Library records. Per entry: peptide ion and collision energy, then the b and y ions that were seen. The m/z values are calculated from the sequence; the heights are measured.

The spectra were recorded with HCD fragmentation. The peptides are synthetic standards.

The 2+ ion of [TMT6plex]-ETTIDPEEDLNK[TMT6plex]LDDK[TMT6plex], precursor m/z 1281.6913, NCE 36
m=789.419 i=100 = b5;
m=887.485 i=42 = y11²⁺;
m=376.276 i=35 = y1;
m=561.308 i=19 = b3;
m=491.303 i=17 = y2;
m=1773.964 i=16 = y11;
m=359.213 i=13 = b1;
m=674.392 i=13 = b4;
m=1303.799 i=12 = y7;
m=460.260 i=10 = b2;
m=1259.584 i=10 = b9;
m=1094.057 i=9 = b15²⁺;
m=606.330 i=5 = y3;
m=719.414 i=5 = y4;
m=1036.544 i=5 = b14²⁺;
m=1190.714 i=5 = y6;
m=1076.672 i=4 = y5;
m=774.438 i=3 = y9²⁺;
m=922.488 i=3 = b12²⁺;
m=1015.515 i=3 = b7;
m=1102.589 i=3 = y15²⁺;
m=1418.826 i=3 = y8;
m=944.999 i=2 = y12²⁺;
m=979.030 i=2 = b13²⁺;
m=1144.557 i=2 = b8;
m=1547.868 i=2 = y9;
m=709.916 i=1 = y8²⁺;
m=1001.541 i=1 = y13²⁺

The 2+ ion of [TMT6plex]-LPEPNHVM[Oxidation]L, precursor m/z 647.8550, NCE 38
m=780.445 i=100 = b5;
m=459.256 i=90 = b6²⁺;
m=343.254 i=42 = b1;
m=569.350 i=42 = b3;
m=508.790 i=21 = b7²⁺;
m=279.137 i=11 = y2;
m=582.308 i=11 = b8²⁺;
m=917.504 i=11 = b6;
m=726.360 i=6 = y6;
m=378.206 i=5 = y3;
m=515.265 i=5 = y4;
m=952.456 i=4 = y8;
m=440.307 i=2 = b2;
m=629.308 i=2 = y5;
m=666.402 i=2 = b4;
m=1016.573 i=2 = b7

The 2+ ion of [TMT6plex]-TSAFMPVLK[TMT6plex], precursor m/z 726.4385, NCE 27
m=685.481 i=100 = y4;
m=767.396 i=87 = b5;
m=636.355 i=41 = b4;
m=376.276 i=38 = y1;
m=816.521 i=29 = y5;
m=489.287 i=27 = b3;
m=963.590 i=26 = y6;
m=331.218 i=23 = b1;
m=489.360 i=18 = y2;
m=418.250 i=13 = b2;
m=1076.601 i=13 = b8;
m=1121.659 i=13 = y8;
m=1034.627 i=6 = y7

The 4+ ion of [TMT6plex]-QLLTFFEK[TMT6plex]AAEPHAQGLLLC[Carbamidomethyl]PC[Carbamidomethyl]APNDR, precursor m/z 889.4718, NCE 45
m=869.003 i=100 = b11²⁺;
m=358.229 i=74 = b1;
m=175.119 i=73 = y1;
m=120.081 i=61 = imm(F);
m=471.313 i=61 = b2;
m=829.362 i=57 = y7;
m=685.445 i=52 = b4;
m=584.397 i=49 = b3;
m=804.482 i=49 = b10²⁺;
m=733.445 i=43 = b8²⁺;
m=768.963 i=41 = b9²⁺;
m=501.242 i=35 = y4;
m=832.513 i=34 = b5;
m=989.393 i=28 = y8;
m=1102.477 i=24 = y9;
m=572.279 i=18 = y5;
m=1108.624 i=16 = b7;
m=1215.561 i=14 = y10;
m=732.309 i=12 = y6;
m=979.581 i=11 = b6;
m=917.529 i=10 = b12²⁺;
m=1385.666 i=9 = y12;
m=657.708 i=7 = b13³⁺;
m=290.146 i=5 = y2;
m=415.185 i=5 = y7²⁺;
m=986.059 i=5 = b13²⁺;
m=681.387 i=3 = b14³⁺;
m=743.081 i=3 = b16³⁺;
m=1513.725 i=3 = y13;
m=1584.762 i=3 = y14;
m=1328.645 i=2 = y11;
m=724.074 i=1 = b15³⁺;
m=1465.882 i=1 = b8;
m=1536.919 i=1 = b9

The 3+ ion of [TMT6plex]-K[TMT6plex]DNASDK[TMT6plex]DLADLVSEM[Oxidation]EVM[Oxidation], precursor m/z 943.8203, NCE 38
m=931.017 i=100 = b11²⁺;
m=166.053 i=81 = y1;
m=781.443 i=48 = b8²⁺;
m=265.122 i=41 = y2;
m=987.559 i=33 = b12²⁺;
m=351.731 i=25 = b2²⁺;
m=702.455 i=18 = b2;
m=1037.093 i=17 = b13²⁺;
m=873.504 i=14 = b10²⁺;
m=1089.594 i=14 = b6;
m=545.301 i=12 = b6²⁺;
m=837.985 i=10 = b9²⁺;
m=1145.131 i=10 = b15²⁺;
m=587.428 i=8 = b1;
m=1080.609 i=6 = b14²⁺;
m=723.930 i=5 = b7²⁺;
m=408.753 i=4 = b3²⁺;
m=541.200 i=3 = y4;
m=816.498 i=3 = b3;
m=887.535 i=3 = b4;
m=294.218 i=2 = b1²⁺;
m=394.164 i=2 = y3;
m=444.271 i=2 = b4²⁺;
m=1218.648 i=2 = b16²⁺;
m=487.787 i=1 = b5²⁺;
m=1283.170 i=1 = b17²⁺

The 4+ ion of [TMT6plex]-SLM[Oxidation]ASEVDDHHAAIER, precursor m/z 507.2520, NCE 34
m=430.286 i=100 = b2;
m=559.320 i=39 = y5;
m=577.322 i=34 = b3;
m=696.379 i=30 = y6;
m=581.784 i=28 = y10²⁺;
m=417.222 i=27 = y7²⁺;
m=488.283 i=18 = y4;
m=532.249 i=18 = y9²⁺;
m=348.693 i=17 = y6²⁺;
m=646.305 i=16 = y11²⁺;
m=648.359 i=16 = b4;
m=689.821 i=15 = y12²⁺;
m=175.119 i=14 = y1;
m=317.202 i=12 = b1;
m=474.736 i=12 = y8²⁺;
m=725.339 i=10 = y13²⁺;
m=304.162 i=5 = y2;
m=833.438 i=5 = y7;
m=735.391 i=4 = b5;
m=1063.492 i=4 = y9;
m=864.433 i=3 = b6;
m=948.465 i=2 = y8;
m=388.191 i=1 = y10³⁺;
m=1162.560 i=1 = y10

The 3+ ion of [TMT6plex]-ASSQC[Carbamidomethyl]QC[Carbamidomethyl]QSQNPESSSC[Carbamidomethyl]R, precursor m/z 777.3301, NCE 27
m=822.341 i=100 = y7;
m=891.419 i=44 = b6;
m=936.384 i=39 = y8;
m=603.330 i=35 = b4;
m=411.674 i=30 = y7²⁺;
m=596.246 i=29 = y5;
m=1151.475 i=21 = y10;
m=763.361 i=20 = b5;
m=509.214 i=19 = y4;
m=1051.450 i=19 = b7;
m=422.182 i=17 = y3;
m=1064.443 i=17 = y9;
m=1179.508 i=15 = b8;
m=720.286 i=10 = y12²⁺;
m=301.207 i=9 = b1;
m=335.150 i=9 = y2;
m=175.119 i=7 = y1

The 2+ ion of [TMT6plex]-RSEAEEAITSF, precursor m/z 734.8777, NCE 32
m=501.756 i=100 = b7²⁺;
m=1002.505 i=62 = b7;
m=558.298 i=61 = b8²⁺;
m=608.822 i=44 = b9²⁺;
m=466.238 i=40 = b6²⁺;
m=1115.589 i=35 = b8;
m=253.118 i=29 = y2;
m=931.468 i=24 = b6;
m=652.338 i=19 = b10²⁺;
m=166.086 i=17 = y1;
m=1216.637 i=10 = b9;
m=354.166 i=9 = y3;
m=401.716 i=8 = b5²⁺;
m=802.426 i=8 = b5;
m=602.346 i=5 = b3;
m=467.250 i=4 = y4;
m=386.271 i=2 = b1;
m=673.383 i=2 = b4;
m=1303.669 i=2 = b10

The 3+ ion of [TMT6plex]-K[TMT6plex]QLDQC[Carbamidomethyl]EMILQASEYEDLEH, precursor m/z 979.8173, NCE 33
m=746.389 i=100 = b8²⁺;
m=680.868 i=79 = b7²⁺;
m=802.931 i=76 = b9²⁺;
m=156.077 i=73 = y1;
m=472.302 i=52 = b4²⁺;
m=859.473 i=35 = b10²⁺;
m=923.502 i=22 = b11²⁺;
m=285.119 i=16 = y2;
m=616.347 i=12 = b6²⁺;
m=398.203 i=11 = y3;
m=513.230 i=11 = y4;
m=959.021 i=11 = b12²⁺;
m=1092.448 i=10 = y9;
m=943.598 i=9 = b4;
m=805.336 i=8 = y6;
m=1021.411 i=8 = y8;
m=536.332 i=7 = b5²⁺;
m=642.273 i=7 = y5;
m=1333.591 i=7 = y11;
m=1270.624 i=6 = b17²⁺;
m=414.789 i=5 = b3²⁺;
m=1067.058 i=5 = b14²⁺;
m=587.428 i=4 = b1;
m=1002.537 i=4 = b13²⁺;
m=1220.507 i=4 = y10;
m=1360.729 i=4 = b7;
m=1491.770 i=4 = b8;
m=1604.854 i=4 = b9;
m=358.247 i=3 = b2²⁺;
m=828.571 i=3 = b3;
m=934.379 i=3 = y7;
m=715.487 i=2 = b2;
m=1071.656 i=2 = b5;
m=1148.589 i=2 = b15²⁺;
m=1213.111 i=2 = b16²⁺;
m=1446.675 i=2 = y12;
m=1717.938 i=2 = b10;
m=294.218 i=1 = b1²⁺;
m=1231.687 i=1 = b6

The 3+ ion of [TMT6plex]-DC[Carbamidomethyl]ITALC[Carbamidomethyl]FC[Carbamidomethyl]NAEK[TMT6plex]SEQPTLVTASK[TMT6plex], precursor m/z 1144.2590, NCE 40
m=345.197 i=100 = b1;
m=505.228 i=93 = b2;
m=790.397 i=88 = b5;
m=719.360 i=72 = b4;
m=635.393 i=67 = y4;
m=376.276 i=64 = y1;
m=463.308 i=59 = y2;
m=618.312 i=58 = b3;
m=903.481 i=42 = b6;
m=534.345 i=41 = y3;
m=1045.646 i=40 = y8;
m=734.461 i=26 = y5;
m=1063.511 i=24 = b7;
m=1193.566 i=11 = b16²⁺;
m=847.545 i=10 = y6;
m=948.593 i=9 = y7;
m=1021.499 i=9 = b13²⁺;
m=1484.653 i=9 = b10;
m=1129.536 i=8 = b15²⁺;
m=1555.690 i=8 = b11;
m=1210.580 i=7 = b8;
m=1389.779 i=7 = y11;
m=1065.015 i=6 = b14²⁺

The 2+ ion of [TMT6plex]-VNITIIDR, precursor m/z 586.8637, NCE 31
m=175.119 i=100 = y1;
m=998.608 i=64 = b7;
m=770.497 i=35 = b5;
m=844.489 i=34 = y7;
m=657.413 i=33 = b4;
m=329.239 i=19 = b1;
m=556.366 i=19 = b3;
m=443.282 i=15 = b2;
m=883.581 i=13 = b6;
m=617.362 i=9 = y5;
m=730.446 i=7 = y6;
m=290.146 i=3 = y2;
m=516.314 i=3 = y4